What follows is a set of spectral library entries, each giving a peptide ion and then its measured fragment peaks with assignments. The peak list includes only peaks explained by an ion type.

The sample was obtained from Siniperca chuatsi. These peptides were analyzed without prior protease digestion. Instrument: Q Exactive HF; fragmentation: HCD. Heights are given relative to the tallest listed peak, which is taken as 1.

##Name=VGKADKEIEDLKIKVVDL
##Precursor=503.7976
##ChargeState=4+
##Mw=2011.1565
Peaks
102.056 | 0.069 [imm E]
129.102 | 1.000 [a2]
132.102 | 0.250 [y1]
157.097 | 0.036 [b2]
186.124 | 0.137 [internal GK]
187.108 | 0.045 [internal VD-CO]
215.103 | 0.070 [internal VD]
215.138 | 0.057 [internal EI-CO]
229.118 | 0.064 [y2-H2O]
242.186 | 0.094 [internal LK]
243.134 | 0.047 [internal EI]
245.077 | 0.039 [internal ED]
247.129 | 0.188 [y2]
315.168 | 0.043 [internal KAD]
372.187 | 0.035 [internal GKAD]
398.771 | 0.038 [y7-H2O 2+]
407.778 | 0.038 [y7 2+]
464.317 | 0.091 [y8 2+]
471.259 | 0.045 [b5]
543.277 | 0.111 [b10 2+]
556.334 | 0.053 [b15 3+]
573.364 | 0.056 [y5]
627.692 | 0.037 [b17 3+]
638.371 | 0.095 [y17 3+]
686.446 | 0.099 [y6]
728.393 | 0.039 [b7]
796.534 | 0.038 [y7-H2O]
833.994 | 0.037 [b15 2+]
END
Confidence: confident, 99%